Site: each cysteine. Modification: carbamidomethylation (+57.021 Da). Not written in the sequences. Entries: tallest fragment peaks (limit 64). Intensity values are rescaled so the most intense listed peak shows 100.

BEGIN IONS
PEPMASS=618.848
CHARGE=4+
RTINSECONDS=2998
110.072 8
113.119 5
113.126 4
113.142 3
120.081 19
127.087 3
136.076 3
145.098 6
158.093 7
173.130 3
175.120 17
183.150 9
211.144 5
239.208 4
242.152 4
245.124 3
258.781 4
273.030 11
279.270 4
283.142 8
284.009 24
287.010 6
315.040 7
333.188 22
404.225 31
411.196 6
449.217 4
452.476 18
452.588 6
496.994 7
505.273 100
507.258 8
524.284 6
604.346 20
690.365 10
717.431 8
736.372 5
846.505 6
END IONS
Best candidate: GPQGALQTPIVTNHLVQLVTAASR with an M+1 precursor (more likely than not, 70%); alternatively GPQGALQ(+0.98)TPIVTNHLVQLVTAASR (less likely, 5%); alternatively GPQGALQTPIVTN(+0.98)HLVQLVTAASR (less likely, 5%); alternatively another sequence or form (less likely, 20%)
Source protein: Homologous recombination OB-fold protein (HROB, Q8N3J3); Observed mass: 2471.363 Da (M+1 peak)
Annotation for the leading candidate: Imm-H (110.072); a2 (127.087); y1-NH3 (158.093); y1 (175.120); internal-PI-CO (183.150); internal-PI (211.144); internal-LQ (242.152); y2-NH3 (245.124); b3 (283.142); y3 (333.188); y4 (404.225); b5 (411.196); y5 (505.273); b6-NH3 (507.258); b6 (524.284); y6 (604.346); y7 (717.431); b8-NH3 (736.372)

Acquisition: The sample is from Homo sapiens. The proteins had been digested by trypsin. Note that fragmentation was by HCD.